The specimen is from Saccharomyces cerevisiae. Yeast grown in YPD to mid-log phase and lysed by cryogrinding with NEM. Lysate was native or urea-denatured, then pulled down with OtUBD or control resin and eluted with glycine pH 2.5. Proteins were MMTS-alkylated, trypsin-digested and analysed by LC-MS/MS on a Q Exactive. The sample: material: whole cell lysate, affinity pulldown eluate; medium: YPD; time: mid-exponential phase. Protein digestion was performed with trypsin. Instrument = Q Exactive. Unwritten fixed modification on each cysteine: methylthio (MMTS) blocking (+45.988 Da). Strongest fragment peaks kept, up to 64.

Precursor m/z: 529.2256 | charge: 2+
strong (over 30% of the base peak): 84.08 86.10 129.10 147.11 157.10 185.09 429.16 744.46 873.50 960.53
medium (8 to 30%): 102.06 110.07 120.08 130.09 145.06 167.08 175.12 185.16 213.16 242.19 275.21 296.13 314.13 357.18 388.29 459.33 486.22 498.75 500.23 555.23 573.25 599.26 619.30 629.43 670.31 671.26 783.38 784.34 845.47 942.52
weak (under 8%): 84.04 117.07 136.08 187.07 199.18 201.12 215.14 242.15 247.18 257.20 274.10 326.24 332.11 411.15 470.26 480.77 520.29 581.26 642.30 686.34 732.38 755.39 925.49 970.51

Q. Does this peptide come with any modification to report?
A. No modifications to list.

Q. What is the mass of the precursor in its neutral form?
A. From (m/z − 1.00728) × 2 we get 1056.437 Da.

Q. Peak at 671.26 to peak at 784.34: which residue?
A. The two peaks differ by 113.08; this matches leucine or isoleucine (L/I), residue mass 113.08.

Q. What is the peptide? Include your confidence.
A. SGEINNFCK
Estimated confidence: 98%

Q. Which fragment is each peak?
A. 147.11 = y1; 671.26 = y5; 784.34 = y6; 145.06 = b2; 274.10 = b3; 129.10 = y1-H2O; 130.09 = y1-NH3; 117.07 = a2; 84.04 = Imm-E-H2O; 84.08 = Imm-K-NH3; 86.10 = Imm-L/I; 102.06 = Imm-E; 120.08 = Imm-F

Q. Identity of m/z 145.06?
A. That's b2 at m/z 145.06, in other words the first 2 residues (SG), charge 1+.

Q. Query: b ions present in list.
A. b2 and b3.

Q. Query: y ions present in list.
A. y1, y5 and y6.

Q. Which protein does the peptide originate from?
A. Phosphate system positive regulatory protein PHO81 (PHO81, P17442), residues 762 to 770.